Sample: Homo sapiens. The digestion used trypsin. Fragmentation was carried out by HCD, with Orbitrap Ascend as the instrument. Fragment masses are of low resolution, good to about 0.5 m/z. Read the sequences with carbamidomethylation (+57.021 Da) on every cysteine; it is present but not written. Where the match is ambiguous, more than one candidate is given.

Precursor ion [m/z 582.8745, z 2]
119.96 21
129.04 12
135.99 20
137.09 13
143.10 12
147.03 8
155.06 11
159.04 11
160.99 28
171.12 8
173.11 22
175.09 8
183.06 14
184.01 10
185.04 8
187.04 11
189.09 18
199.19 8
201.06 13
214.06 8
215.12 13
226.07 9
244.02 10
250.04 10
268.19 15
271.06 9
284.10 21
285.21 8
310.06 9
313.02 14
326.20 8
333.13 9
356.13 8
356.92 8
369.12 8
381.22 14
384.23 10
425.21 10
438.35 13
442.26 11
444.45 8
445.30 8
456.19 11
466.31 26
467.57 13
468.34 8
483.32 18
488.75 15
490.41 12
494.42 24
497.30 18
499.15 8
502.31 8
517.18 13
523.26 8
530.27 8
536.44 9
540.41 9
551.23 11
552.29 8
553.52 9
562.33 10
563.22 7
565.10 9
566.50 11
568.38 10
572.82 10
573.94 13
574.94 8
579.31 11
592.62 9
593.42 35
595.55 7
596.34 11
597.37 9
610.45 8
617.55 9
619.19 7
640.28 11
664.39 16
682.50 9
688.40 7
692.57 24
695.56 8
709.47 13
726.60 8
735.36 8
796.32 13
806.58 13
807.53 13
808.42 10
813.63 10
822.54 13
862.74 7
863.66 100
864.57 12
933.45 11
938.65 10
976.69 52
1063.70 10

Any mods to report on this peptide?
Yes, as follows: a heavy SILAC label on K11.

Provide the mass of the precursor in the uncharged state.
1163.734 Da; that is (m/z − 1.00728) times 2.

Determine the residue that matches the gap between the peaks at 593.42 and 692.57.
Between the peaks lies a gap of 99.15, matching valine (V), for which the residue mass is 99.07.

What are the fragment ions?
155.06 is y1; 268.19 is y2; 381.22 is y3; 494.42 is y4; 593.42 is y5; 692.57 is y6; 806.58 is y7; 863.66 is y8; 976.69 is y9; 1063.70 is y10; 189.09 is b2; 171.12 is b2-H2O; 284.10 is b3-H2O; 456.19 is b5-NH3; 573.94 is p-H2O²⁺; 864.57 is y8+i

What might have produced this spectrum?
TSLGNVVLLLK[Label:13C(6)15N(2)]
Reliability: confident

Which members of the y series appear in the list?
y1, y2, y3, y4, y5, y6, y7, y8, y9 and y10.

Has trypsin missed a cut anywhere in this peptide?
None.

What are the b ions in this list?
b2.